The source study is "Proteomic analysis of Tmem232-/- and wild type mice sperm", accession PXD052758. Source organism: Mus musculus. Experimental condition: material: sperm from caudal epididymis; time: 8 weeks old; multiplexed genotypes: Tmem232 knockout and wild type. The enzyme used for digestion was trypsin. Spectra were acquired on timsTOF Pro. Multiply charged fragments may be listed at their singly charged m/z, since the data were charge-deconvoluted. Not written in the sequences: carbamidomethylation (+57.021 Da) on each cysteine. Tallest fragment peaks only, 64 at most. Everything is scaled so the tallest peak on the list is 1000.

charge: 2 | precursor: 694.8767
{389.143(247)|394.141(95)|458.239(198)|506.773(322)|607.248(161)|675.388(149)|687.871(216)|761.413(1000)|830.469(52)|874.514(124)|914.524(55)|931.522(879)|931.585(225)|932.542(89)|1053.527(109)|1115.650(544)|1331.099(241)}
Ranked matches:
* SWAIGLSVTDLAR (0.90)
Precursor error: -5.1 ppm | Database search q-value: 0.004 | Protein match: L-lactate dehydrogenase C chain (Ldhc, P00342) | Species: Mus musculus | Measured neutral mass: 1387.739 Da | Specificity: one end was not made by the enzyme | Stretches of unproven order: S1-W2, A3-I4, S7-R13
Annotation: y_7 761.413; y_8 +L 874.514; y_9 +G 931.522; y_11 +AI 1115.650; b_4 458.239